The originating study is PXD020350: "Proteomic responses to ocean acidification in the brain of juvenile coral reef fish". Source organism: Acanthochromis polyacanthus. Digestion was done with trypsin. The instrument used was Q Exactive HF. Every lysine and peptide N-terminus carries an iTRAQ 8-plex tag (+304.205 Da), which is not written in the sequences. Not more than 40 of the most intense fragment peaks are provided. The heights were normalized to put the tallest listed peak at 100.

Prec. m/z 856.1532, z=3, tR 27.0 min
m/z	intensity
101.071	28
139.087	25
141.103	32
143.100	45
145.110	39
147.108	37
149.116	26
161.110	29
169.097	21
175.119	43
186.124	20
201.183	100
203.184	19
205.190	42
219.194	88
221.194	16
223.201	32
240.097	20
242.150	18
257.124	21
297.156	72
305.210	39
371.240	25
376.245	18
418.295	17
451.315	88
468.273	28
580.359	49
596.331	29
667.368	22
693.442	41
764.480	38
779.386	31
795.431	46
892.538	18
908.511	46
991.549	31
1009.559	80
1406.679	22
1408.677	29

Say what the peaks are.
451.315 y1+ +K
580.359 y2+ +E
693.442 y3+ +L
764.480 y4+ +A
892.538 y5+ +Q
468.273 b1+ +Y
596.331 b2+ +Q
667.368 b3+ +A
795.431 b4+ +Q
908.511 b5+ +L
1009.559 b6+ +T
991.549 b6-H2O+
297.156 int(PAQ)
101.071 Q immonium
305.210 intact tag

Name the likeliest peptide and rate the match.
{"YQAQLTPAQLQQQALEK": "high"}